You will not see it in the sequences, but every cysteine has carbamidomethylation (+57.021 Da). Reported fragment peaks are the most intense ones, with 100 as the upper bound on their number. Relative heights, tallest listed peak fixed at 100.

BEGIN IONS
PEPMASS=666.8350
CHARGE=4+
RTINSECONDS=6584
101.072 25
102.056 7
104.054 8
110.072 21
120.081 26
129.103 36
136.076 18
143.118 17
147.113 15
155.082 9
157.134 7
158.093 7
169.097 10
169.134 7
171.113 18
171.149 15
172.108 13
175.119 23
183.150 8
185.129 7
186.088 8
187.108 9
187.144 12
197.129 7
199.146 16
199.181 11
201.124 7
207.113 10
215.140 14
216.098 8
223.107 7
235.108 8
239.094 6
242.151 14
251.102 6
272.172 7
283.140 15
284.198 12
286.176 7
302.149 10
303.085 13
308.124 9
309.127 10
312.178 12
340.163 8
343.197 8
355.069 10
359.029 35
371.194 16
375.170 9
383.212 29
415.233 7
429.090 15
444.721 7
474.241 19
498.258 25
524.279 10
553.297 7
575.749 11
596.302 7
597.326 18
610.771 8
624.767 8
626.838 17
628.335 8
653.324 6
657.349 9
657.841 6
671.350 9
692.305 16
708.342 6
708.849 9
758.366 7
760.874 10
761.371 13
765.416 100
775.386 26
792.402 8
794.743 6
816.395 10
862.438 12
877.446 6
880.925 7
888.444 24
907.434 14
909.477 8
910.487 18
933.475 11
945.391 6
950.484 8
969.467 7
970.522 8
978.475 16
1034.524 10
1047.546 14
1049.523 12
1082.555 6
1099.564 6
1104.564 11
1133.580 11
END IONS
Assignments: 175.119 y1 +R | 312.178 y2 +H | 498.258 y3 +W | 597.326 y4 +V | 765.416 y6 +PA | 383.212 y6^2 | 1047.546 y9 +PGQ | 524.279 y9^2 | 1104.564 y10 +G | 596.302 y11^2 +S | 653.324 y12^2 +N | 760.874 y14^2 +SQ | 375.170 b3 +MKD | 474.241 b4 +V | 775.386 b7 +PGF | 158.093 y1-17 | 933.475 y8-17 | 708.342 y13-18^2 | 708.849 y13-17^2 | 816.395 y15-17^2 | 283.140 internal-PGQ | 302.149 internal-PGF | 340.163 internal-GPGQ | 343.197 internal-KDV | 415.233 internal-PGFL | 671.350 internal-PGFLQQ | 101.072 imm(Q) | 104.054 imm(M) | 110.072 imm(H) | 120.081 imm(F) | 761.371 y14^2 isotope
ID: MKDVPGFLQQSQNSGPGQPAVWHR (firm, 99%)
Theoretical neutral mass: 2663.3027 Da
Error: +3.1 ppm
Cleavages seen: 13 of 23
Organism: Homo sapiens
Residues the ladder does not order: M1-D3, P5-F7, L8-Q10, S11-Q12, P16-Q18, P19-A20

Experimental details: Species: Homo sapiens. Sample conditions: material: brain tissue; clinical group: idiopathic Parkinson's disease. Digest: trypsin. Run on Q Exactive HF, fragmented with HCD.